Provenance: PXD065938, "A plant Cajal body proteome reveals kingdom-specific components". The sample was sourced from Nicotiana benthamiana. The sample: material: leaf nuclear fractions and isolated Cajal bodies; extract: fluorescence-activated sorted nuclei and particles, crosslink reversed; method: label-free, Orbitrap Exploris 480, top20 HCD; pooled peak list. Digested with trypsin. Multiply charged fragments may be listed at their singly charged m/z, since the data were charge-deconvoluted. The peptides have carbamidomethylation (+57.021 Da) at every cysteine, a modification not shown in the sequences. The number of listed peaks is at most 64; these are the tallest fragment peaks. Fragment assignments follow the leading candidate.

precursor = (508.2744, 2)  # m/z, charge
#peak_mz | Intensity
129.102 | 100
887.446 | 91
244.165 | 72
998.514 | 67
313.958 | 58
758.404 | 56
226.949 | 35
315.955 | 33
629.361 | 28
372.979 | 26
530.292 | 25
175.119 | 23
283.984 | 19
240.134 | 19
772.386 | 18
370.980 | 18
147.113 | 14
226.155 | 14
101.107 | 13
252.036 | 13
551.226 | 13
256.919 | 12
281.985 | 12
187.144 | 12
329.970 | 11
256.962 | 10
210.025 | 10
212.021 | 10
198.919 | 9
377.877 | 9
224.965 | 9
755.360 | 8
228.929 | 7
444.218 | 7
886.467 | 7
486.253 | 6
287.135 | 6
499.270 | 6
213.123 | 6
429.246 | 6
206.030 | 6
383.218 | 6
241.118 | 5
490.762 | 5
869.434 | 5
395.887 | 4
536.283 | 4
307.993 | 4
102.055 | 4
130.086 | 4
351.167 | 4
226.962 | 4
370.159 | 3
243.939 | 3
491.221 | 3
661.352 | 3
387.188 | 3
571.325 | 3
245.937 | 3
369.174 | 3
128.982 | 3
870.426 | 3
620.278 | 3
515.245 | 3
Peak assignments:
| m/z | ion |
|---|---|
| 147.113 | y(1) |
| 244.165 | y(2) |
| 429.246 | y(4) |
| 530.292 | y(5) |
| 629.361 | y(6) |
| 758.404 | y(7) |
| 887.446 | y(8) |
| 387.188 | b(3) |
| 486.253 | b(4) |
| 772.386 | b(7) |
| 869.434 | b(8) |
| 129.102 | y(1)-H2O |
| 130.086 | y(1)-NH3 |
| 226.155 | y(2)-H2O |
| 870.426 | y(8)-NH3 |
| 240.134 | b(2)-H2O |
| 241.118 | b(2)-NH3 |
| 369.174 | b(3)-H2O |
| 370.159 | b(3)-NH3 |
| 755.360 | b(7)-NH3 |
| 101.107 | a(1) |
| 499.270 | p-H2O²⁺ |
| 287.135 | int TGQ |
| 102.055 | Imm-E |
Match: KEEVTGQPK, confident, 99%
Modifications: none; Molecular formula: C43H74N12O16; Calculated mass: 1014.5346 Da; Precursor error: -0.3 ppm; Explained intensity: 51%; Bonds covered: 7 of 8; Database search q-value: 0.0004; Neutral mass: 1014.534 Da